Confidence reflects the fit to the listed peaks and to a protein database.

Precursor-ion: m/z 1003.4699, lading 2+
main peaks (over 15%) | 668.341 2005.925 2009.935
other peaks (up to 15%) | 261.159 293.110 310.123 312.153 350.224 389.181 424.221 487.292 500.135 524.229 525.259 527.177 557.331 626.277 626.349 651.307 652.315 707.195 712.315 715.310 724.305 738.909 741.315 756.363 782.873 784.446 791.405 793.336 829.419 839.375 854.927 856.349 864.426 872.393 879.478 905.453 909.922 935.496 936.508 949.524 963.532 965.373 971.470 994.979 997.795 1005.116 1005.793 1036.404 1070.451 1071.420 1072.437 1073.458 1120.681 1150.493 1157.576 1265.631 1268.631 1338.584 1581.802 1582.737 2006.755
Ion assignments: 261.159 is y2 | 424.221 is y3 | 527.177 is b4 | 651.307 is y5-NH3 | 668.341 is y5 | 741.315 is b5 | 856.349 is b6 | 864.426 is y14++ | 935.496 is y8 | 971.470 is parent-CH4SO++ | 1071.420 is b8 | 1265.631 is y11 | 1338.584 is b11 | 1582.737 is b13 | 2005.925 is parent
Suggested sequence: DYM(+15.99)TK(+86.04)DSQGPLPFYNK [good, 90%]
Molecular formula: C90H132N20O30S
Theoretical neutral mass: 2004.9139 Da
Precursor error: +5.7 ppm
Explained intensity: 62%
Protein match: Mitochondrial dicarboxylate carrier (Slc25a10, Q9QZD8)
Observed mass: 2004.925 Da
Stretches of unproven order: D1-Y2, M3-T4, S7-Q8, G9-L11, P12-F13, N15-K16

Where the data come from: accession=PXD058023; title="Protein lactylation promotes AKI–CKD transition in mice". The sample was prepared from Mus musculus. Conditions of this sample: material: kidney. Proteins were subjected to digestion with trypsin. The instrument in this experiment was timsTOF Pro. Note that fragments of known charge are reported as if singly charged.